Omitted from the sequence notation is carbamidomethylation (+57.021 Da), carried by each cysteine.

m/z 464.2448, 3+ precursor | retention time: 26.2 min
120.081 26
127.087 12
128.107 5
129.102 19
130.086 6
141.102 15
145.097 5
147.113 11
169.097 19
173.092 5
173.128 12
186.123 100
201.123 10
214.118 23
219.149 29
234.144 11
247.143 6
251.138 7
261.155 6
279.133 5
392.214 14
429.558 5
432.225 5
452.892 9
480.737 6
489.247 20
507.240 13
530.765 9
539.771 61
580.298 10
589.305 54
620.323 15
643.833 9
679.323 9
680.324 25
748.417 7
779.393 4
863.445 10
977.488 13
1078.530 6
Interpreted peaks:
y1	147.11
y2	234.14
y4	392.21
y5	507.24
y6	620.32
y7	748.42
y8	863.45
y8^2+	432.23
y9	977.49
y9^2+	489.25
y10	1078.53
y10^2+	539.77
y11^2+	589.31
b2	214.12
y1-18	129.10
y1-17	130.09
y9-17^2+	480.74
y10-18^2+	530.77
y11-18^2+	580.30
a2	186.12
int VT-28	173.13
int VT	201.12
Best hit: NVVTNDKLDGTSK, 0.99
Modified residues: none
Chemical formula: C57H99N17O23
Calculated mass: 1389.7100 Da
Explained intensity: 68%
Bonds covered: 10 of 12
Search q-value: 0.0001
Protein match: 60S ribosomal protein L27 (AXG93_2278s1100, A0A176WHH2)
Location: 93-105
Protein's organism: Marchantia polymorpha
Precursor neutral mass: 1389.713 Da
Order not fixed by the main ion series: N1-V2, G10-T11

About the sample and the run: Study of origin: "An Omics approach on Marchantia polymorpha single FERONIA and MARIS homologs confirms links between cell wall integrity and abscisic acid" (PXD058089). Organism of origin: Marchantia polymorpha. Proteins were cut into peptides with trypsin. The peptide ions were fragmented by HCD; the mass spectrometer was Q Exactive Plus.